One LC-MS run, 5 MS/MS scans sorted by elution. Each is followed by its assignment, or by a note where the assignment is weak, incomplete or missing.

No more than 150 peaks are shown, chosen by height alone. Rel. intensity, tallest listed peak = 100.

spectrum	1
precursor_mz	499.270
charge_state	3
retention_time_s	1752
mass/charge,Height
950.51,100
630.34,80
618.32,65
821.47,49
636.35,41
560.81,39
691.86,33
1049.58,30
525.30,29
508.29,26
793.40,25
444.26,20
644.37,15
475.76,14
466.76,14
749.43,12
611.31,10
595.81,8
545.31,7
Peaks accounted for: y4 at 508.29; y5 at 636.35; y6 at 821.47; y7 at 950.51; y7++ at 475.76; y8 at 1049.58; y8++ at 525.30; y9++ at 560.81; y10++ at 618.32; y11++ at 691.86; y7-H2O++ at 466.76
What it could be: {"LFDAVEK(+57.02)QYGIR": 0.75, "another sequence or form": 0.25}
Precursor neutral mass: 1494.788 Da

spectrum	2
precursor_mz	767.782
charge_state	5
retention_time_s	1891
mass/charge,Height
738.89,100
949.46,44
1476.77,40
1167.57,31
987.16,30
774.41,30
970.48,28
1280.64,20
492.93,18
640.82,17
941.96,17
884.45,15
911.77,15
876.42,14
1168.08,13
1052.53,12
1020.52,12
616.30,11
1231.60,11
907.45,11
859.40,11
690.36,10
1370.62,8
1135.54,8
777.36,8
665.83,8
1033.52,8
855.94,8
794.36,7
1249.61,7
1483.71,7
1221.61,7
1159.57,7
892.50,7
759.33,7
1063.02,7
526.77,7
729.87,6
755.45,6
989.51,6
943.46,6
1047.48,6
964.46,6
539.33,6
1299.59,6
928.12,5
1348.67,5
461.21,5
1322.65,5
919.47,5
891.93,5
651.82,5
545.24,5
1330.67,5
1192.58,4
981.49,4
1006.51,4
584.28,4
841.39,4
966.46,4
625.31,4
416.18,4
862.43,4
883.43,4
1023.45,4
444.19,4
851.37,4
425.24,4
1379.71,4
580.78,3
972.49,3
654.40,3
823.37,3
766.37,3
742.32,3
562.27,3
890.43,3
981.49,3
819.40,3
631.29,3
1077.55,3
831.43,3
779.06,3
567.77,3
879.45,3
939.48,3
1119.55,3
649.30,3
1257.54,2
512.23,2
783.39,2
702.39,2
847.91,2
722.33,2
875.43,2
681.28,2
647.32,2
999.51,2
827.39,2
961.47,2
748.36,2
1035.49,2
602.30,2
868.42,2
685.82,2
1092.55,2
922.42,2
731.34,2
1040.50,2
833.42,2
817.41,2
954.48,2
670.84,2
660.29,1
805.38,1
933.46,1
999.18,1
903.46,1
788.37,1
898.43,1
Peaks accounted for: y6 at 654.40; y7 at 755.45; y8 at 892.50; y9 at 1052.53; y9++ at 526.77; y10 at 1167.57; y10++ at 584.28; y11 at 1280.64; y11++ at 640.82; y12 at 1379.71; y12++ at 690.36; y13 at 1476.77; y13++ at 738.89; y13+++ at 492.93; y14++ at 774.41; y15++ at 855.94; y16++ at 884.45; y17++ at 941.96; y18++ at 970.48; y18+++ at 647.32; y21++ at 1119.55; y22+++ at 779.06; y25+++ at 911.77; y26+++ at 949.46; y27+++ at 987.16; b5 at 461.21; b6 at 562.27; b7 at 649.30; b8 at 777.36; b9 at 876.42; b10 at 989.51; b12 at 1249.61; b17++ at 891.93; b21++ at 1063.02; y9-NH3 at 1035.49; y13-H2O++ at 729.87; y16-H2O++ at 875.43; y17-NH3++ at 933.46; y18-H2O++ at 961.47; y22-NH3++ at 1159.57; b5-NH3 at 444.19; b6-NH3 at 545.24; b7-H2O at 631.29; b9-NH3 at 859.40; b10-NH3 at 972.49; b12-H2O at 1231.60; b14-NH3 at 1483.71; b16-NH3++ at 819.40; b17-NH3++ at 883.43; b18-H2O++ at 939.48; b22-H2O++ at 1135.54; int. PVLD at 425.24; int. IM(+15.99)NH at 512.23; int. PVLDC(+57.02)H at 722.33
What it could be: {"GAANFTSQVIIM(+15.99)NHPGQIGN(+0.98)GYAPVLDC(+57.02)HTSHIAVK": 0.95}
Precursor neutral mass: 3833.874 Da

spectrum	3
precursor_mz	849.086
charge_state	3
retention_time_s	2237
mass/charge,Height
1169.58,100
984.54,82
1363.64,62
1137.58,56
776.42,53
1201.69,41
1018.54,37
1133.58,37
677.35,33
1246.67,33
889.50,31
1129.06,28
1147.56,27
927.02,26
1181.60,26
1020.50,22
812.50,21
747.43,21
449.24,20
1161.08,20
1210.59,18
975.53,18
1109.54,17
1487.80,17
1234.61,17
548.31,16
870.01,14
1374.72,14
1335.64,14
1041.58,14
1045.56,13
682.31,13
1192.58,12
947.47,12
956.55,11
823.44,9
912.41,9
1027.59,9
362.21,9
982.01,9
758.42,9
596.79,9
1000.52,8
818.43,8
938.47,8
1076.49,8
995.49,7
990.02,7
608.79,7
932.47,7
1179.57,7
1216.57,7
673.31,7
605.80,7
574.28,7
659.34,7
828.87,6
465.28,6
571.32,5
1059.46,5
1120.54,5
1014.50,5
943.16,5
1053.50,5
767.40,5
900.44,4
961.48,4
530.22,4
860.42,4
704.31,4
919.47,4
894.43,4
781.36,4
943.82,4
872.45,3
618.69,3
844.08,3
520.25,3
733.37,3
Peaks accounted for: y4 at 362.21; y5 at 449.24; y6 at 548.31; y7 at 677.35; y8 at 776.42; y9 at 889.50; y10 at 1018.54; y11 at 1181.60; y20++ at 1129.06; y21++ at 1179.57; b6 at 818.43; b7 at 947.47; b9 at 1147.56; b9++ at 574.28; b10 at 1234.61; b11 at 1363.64; b11++ at 682.31; y7-H2O at 659.34; y8-H2O at 758.42; y10-H2O at 1000.52; y20-NH3++ at 1120.54; b10-H2O at 1216.57; b10-H2O++ at 608.79; b11-H2O++ at 673.31; a11 at 1335.64
What it could be: {"WTFVRQEAESEYELVEVSTGGK picked at isotope +1": 0.99}
Precursor neutral mass: 2544.236 Da (M+1 peak)

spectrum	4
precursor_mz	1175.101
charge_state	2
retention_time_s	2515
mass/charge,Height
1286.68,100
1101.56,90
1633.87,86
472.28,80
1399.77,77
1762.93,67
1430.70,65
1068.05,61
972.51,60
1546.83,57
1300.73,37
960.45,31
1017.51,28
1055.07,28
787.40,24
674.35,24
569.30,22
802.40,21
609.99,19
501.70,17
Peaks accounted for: y5 at 674.35; y6 at 802.40; y8 at 972.51; y9 at 1101.56; y10 at 1286.68; y11 at 1399.77; y12 at 1546.83; y13 at 1633.87; y14 at 1762.93; y17++ at 1017.51; y18++ at 1068.05; b6-H2O at 569.30
What it could be: {"TLTAEAESFLK(+57.02)EGIQEQLER": 0.75, "another sequence or form": 0.25}
Precursor neutral mass: 2348.187 Da

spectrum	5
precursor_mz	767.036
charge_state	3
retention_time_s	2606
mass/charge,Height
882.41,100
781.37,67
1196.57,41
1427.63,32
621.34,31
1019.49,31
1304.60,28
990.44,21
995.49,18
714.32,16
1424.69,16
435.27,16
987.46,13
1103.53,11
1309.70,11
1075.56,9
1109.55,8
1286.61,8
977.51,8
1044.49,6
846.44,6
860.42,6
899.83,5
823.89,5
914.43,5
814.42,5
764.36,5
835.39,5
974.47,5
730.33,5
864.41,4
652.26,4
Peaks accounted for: y3 at 435.27; y5 at 621.34; y6 at 781.37; y7 at 882.41; y8 at 995.49; y9 at 1109.55; y10 at 1196.57; y12 at 1424.69; y14++ at 860.42; y16++ at 974.47; b8 at 990.44; b9 at 1103.53; b11 at 1304.60; y6-NH3 at 764.36; y7-H2O at 864.41; b11-H2O at 1286.61
What it could be: {"GFFEVTH(+57.02)DISNLTC(+57.02)ADFLR": 0.45, "GFFE(+57.02)VTHDISNLTC(+57.02)ADFLR": 0.10, "(+57.02)-GFFEVTHDISNLTC(+57.02)ADFLR": 0.10, "another sequence or form": 0.35}
Localization is not certain.
Precursor neutral mass: 2298.086 Da

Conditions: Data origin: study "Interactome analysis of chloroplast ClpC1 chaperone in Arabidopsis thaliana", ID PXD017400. Species sampled: Arabidopsis thaliana. Sample details: material: rosette leaf, StrepTactin affinity eluate. The proteins had been digested by trypsin. Which instrument? Q Exactive.